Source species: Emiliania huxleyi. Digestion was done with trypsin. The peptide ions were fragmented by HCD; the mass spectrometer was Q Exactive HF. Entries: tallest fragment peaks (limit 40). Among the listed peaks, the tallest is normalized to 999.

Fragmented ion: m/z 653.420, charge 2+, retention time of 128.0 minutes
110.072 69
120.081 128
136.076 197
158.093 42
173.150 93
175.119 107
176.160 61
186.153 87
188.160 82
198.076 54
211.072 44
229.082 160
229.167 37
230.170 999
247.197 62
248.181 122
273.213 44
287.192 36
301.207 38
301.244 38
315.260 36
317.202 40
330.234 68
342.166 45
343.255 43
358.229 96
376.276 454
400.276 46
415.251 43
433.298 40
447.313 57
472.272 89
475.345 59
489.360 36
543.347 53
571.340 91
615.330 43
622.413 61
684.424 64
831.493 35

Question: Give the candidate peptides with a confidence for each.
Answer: [TMT6plex]-QGGVLFVK[TMT6plex] 99%

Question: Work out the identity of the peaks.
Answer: 120.081 [immonium F], 230.170 [cleaved tag], 330.234 [a1], 358.229 [b1], 376.276 [y1], 415.251 [b2], 472.272 [b3], 475.345 [y2], 543.347 [a4], 571.340 [b4], 622.413 [y3], 684.424 [b5], 831.493 [b6]